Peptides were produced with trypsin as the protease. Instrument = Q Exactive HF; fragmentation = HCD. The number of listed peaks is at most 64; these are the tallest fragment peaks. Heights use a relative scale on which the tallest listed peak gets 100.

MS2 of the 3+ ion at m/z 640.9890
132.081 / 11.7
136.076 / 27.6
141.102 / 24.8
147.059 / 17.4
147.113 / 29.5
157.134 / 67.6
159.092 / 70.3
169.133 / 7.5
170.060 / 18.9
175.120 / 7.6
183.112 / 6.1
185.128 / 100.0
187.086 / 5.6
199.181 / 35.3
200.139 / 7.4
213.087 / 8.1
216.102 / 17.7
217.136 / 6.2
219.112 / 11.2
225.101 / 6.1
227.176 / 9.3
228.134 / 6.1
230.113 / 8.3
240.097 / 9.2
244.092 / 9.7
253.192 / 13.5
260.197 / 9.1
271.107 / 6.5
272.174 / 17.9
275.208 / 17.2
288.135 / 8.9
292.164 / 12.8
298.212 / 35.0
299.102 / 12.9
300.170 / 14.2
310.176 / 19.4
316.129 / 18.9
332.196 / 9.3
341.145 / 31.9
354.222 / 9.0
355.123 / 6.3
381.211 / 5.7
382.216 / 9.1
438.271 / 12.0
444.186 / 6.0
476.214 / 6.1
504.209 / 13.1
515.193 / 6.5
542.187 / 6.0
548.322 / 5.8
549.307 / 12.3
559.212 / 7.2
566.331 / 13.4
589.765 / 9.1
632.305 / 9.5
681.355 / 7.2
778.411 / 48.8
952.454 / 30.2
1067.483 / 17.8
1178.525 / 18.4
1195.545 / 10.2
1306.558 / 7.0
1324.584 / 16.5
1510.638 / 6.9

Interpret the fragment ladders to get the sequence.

A neutral mass of 1919.945 Da follows from the precursor at m/z 640.9890 with charge 3+.

The y-ion series, read from the C-terminus, with a start of 19.018 (water plus a proton):
y1 147.113: +128.095 = K
y2 275.208: +128.095 = K
y3 438.271: +163.063 = Y
y4 566.331: +128.060 = Q
y5 681.355: +115.024 = D
y6 778.411: +97.056 = P
y? 952.454: +174.043 = a gap of unknown composition
y? 1067.483: +115.029 = D
y? 1195.545: +128.062 = Q
y? 1324.584: +129.039 = E
From the end of the y ladder to the whole peptide (MH+): 596.37 = a gap of unknown composition

b series, read from the N-terminus, starting from a proton (1.007):
b2 185.128: +184.121 = a mass that would fit A + L/I
b3 298.212: +113.084 = L/I

b 298.212 plus y 1324.584 differs from the neutral mass plus two protons by 299.16 = a mass that would fit L/I + W

So far the sequence reads [184.121 Da]L[299.16 Da]EQD[174.043 Da]PDQYKK, with masses in place of the unread parts. Leu and Ile weigh the same, so both are written L.

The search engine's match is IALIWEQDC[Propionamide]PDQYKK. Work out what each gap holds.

The gap of 184.121 is IA, calculated 184.121.
The gap of 299.16 is IW, calculated 299.163.
The gap of 174.043 is C[Propionamide], calculated 174.046.
The peptide's calculated mass is 1919.945 Da.

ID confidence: very likely
Annotation: 185.128 b2; 159.092 imm. W; 157.134 a2; 778.411 y6; 199.181 internal-LI-CO; 298.212 b3; 341.145 internal-PDQ; 952.454 y7; 147.113 y1; 136.076 imm. Y; 316.129 internal-WE; 1178.525 y9-NH3; 272.174 internal-IW-CO; 1067.483 y8; 275.208 y2; 1324.584 y10; 300.170 internal-IW; 566.331 y4; 504.209 internal-PDQY; 292.164 internal-YK; 549.307 y4-NH3; 438.271 y3; 1195.545 y9; 244.092 internal-QD; 632.305 internal-PDQYK; 227.176 internal-LI; 589.765 y9-NH3++; 288.135 internal-WE-CO; 213.087 internal-PD; 681.355 y5; 559.212 internal-WEQD; 515.193 internal-QDC[Propionamide]P; 444.186 internal-WEQ; 548.322 y4-H2O